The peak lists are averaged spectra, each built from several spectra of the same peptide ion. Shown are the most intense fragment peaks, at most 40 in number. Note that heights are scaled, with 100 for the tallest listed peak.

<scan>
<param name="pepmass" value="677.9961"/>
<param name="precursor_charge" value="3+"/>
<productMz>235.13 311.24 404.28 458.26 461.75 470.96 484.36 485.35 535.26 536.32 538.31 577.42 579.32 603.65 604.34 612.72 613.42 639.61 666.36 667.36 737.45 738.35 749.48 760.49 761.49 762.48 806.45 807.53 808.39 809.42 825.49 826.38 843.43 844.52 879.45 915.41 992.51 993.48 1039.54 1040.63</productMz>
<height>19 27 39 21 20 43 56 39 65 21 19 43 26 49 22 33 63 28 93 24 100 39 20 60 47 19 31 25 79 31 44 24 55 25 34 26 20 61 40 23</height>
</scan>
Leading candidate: ATDLHFASPVNAAAMMAASR (prob. 99%)
Theoretical neutral mass: 2030.9666 Da
Cleavages seen: 10 of 19
Source protein: Isochorismate synthase MenF (menF, P38051)
Residues: 196-215
Organism: Escherichia coli
What each peak is:
404.28: y4
535.26: y5
666.36: y6
737.45: y7
808.39: y8
879.45: y9
993.48: y10
538.31: b5
843.43: b8
470.96: b9²⁺
1039.54: b10
577.42: b11²⁺
612.72: b12²⁺
749.48: b15²⁺
536.32: y5 isotope
738.35: y7 isotope
809.42: y8 isotope
844.52: b8 isotope
1040.63: b10 isotope

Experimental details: The biological source of the sample is Escherichia coli. Dissociation method: HCD. MS2 resolution: low (0.5 m/z tolerance).